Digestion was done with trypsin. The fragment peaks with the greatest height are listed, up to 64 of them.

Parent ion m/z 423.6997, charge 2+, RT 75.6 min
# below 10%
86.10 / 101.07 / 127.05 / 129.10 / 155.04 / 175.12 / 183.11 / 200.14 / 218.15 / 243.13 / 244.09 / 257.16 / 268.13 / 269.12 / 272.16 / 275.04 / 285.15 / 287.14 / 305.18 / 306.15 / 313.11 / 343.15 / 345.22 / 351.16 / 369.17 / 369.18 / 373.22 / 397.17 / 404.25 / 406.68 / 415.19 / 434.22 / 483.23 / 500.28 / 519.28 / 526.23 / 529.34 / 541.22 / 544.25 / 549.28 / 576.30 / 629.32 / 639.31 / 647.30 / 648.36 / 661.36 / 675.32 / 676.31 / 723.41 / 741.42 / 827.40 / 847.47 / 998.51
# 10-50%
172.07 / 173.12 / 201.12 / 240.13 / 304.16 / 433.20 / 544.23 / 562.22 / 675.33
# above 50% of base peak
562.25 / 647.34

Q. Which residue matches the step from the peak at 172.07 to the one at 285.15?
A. A difference of 113.08 is observed; it matches leucine or isoleucine (L/I), residue mass 113.08.

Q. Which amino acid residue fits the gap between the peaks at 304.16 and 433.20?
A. For a gap of 129.04, the match is glutamate (E), with residue mass 129.04.

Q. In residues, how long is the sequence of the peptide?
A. It contains 7 residues.

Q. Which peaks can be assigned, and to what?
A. {"y1": 175.12, "y2": 304.16, "y3": 433.20, "y4": 562.25, "y5": 675.33, "b2": 172.07, "b3": 285.15, "y2-NH3": 287.14, "y4-H2O": 544.23, "b2-NH3": 155.04, "b3-NH3": 268.13, "b4-NH3": 397.17, "a3": 257.16, "parent-NH3++": 415.19, "Imm-L/I": 86.10}

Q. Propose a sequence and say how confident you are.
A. GNIEEER (99%)

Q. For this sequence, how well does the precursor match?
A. m/z (calc) = 423.7012; error = -3.6 ppm.

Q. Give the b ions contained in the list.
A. b2 and b3.

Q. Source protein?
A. Glutathionylspermidine synthase preATP-grasp family protein (EC574_00215, A0A083YCV7, Helicobacter pylori), residues 185 to 191 (other genes whose proteins hold it: 37).

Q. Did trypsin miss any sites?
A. Count: 0.